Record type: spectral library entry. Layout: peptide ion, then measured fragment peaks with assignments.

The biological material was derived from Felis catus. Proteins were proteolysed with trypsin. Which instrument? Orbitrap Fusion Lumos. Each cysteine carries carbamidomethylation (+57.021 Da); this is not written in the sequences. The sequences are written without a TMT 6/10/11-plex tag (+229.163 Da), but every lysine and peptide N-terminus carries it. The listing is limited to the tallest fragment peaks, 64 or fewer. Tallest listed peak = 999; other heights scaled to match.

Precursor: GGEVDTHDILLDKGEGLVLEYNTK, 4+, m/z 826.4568
110.071 208 immonium H
136.075 75 immonium Y
178.240 84
230.169 295 tag ion
253.092 71 internal HD
343.252 52
354.140 86 internal DTH
376.274 288 y1
449.233 75
456.336 52
463.232 83 b7^2
473.251 67 b3
473.327 56
477.322 129 y2
484.753 88
511.739 76 b8-H2O^2
520.744 999 b8^2
523.342 75
563.289 121
577.286 305 b9^2
584.395 52
591.364 191 y3
618.010 78 b13^3
633.828 184 b10^2
670.411 58
671.413 62
680.033 88 b15^3
687.349 555 b5
690.374 53 b11^2
698.436 46
699.038 173 b16^3
727.404 106
736.732 151 b17^3
747.881 62 b12^2
754.427 283 y4
769.756 135 b18^3
770.382 62 b6-H2O
785.438 72
788.396 227 b6
794.440 63
865.459 49 y5-H2O
883.468 218 y5
886.485 67
887.485 80
905.029 92 y12^2
926.509 47 b13^2
942.540 60
962.533 103 y13^2
996.553 180 y6
1019.077 113 y14^2
1019.561 48
1032.544 45
1040.482 52 b8
1048.057 115 b16^2
1055.629 62
1075.622 142 y15^2
1090.598 57
1095.620 71 y7
1104.594 111 b17^2
1132.163 105 y16^2
1143.567 118
1144.570 144
1154.130 59 b18^2
1189.676 97 y17^2
Match probability: 99%

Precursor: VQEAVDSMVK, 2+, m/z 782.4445
103.599 44
109.987 49
110.071 75
122.248 72
136.075 79
137.514 66
138.054 170
151.406 72
156.084 88
156.638 67
177.113 75
178.241 119
178.274 68
188.159 89
194.308 74
219.154 83
230.169 999 tag ion
233.159 78
246.534 80
254.956 83
301.243 140 a1
321.681 94
329.238 218 b1
332.895 85
357.199 154
376.275 731 y1
489.359 183
505.320 129
586.336 144 b3
606.273 162
624.341 107
657.377 149 b4
693.416 289 y4
713.391 112
725.490 94
742.425 98
750.397 146
750.466 277
754.379 161
792.352 114
808.444 128 y5
812.456 179
871.470 307 b6
907.508 102 y6
978.546 181 y7
1071.549 114
1089.532 96 b8
1107.766 100
1188.614 120 b9
1334.716 101
1344.682 99
1406.742 228
1408.762 137
1409.752 153
Match probability: 99%